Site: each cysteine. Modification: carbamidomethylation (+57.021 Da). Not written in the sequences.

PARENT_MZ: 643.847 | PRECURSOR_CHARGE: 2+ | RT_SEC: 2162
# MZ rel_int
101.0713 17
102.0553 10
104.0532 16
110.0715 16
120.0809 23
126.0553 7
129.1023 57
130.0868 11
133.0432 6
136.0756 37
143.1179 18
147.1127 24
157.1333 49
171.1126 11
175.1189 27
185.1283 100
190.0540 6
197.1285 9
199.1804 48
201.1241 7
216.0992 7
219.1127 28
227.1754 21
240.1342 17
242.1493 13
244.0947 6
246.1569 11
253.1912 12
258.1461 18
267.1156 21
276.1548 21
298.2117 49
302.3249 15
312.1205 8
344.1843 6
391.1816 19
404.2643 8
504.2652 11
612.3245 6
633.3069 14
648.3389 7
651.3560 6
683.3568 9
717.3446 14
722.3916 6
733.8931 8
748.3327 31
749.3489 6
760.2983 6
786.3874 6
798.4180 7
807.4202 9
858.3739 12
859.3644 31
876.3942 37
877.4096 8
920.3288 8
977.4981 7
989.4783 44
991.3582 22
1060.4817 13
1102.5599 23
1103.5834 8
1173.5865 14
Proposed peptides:
- IALLQDEIDEK: 0.99
Molecular formula: C56H95N13O21
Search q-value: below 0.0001
Explained peaks: 101.0713 -> imm Q; 102.0553 -> imm E; 129.1023 -> y1-18; 130.0868 -> y1-17; 147.1127 -> y1; 157.1333 -> a2; 185.1283 -> b2; 199.1804 -> int LL-28; 227.1754 -> int LL; 242.1493 -> int LQ; 258.1461 -> y2-18; 276.1548 -> y2; 298.2117 -> b3; 391.1816 -> y3; 504.2652 -> y4; 633.3069 -> y5; 748.3327 -> y6; 858.3739 -> y7-18; 859.3644 -> y7-17; 876.3942 -> y7; 989.4783 -> y8; 1102.5599 -> y9; 1173.5865 -> y10

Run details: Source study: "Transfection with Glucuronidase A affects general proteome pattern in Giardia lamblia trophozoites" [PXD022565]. Material from Giardia duodenalis assemblage B was analysed. The digestion used trypsin. Acquisition: HCD on Q Exactive HF.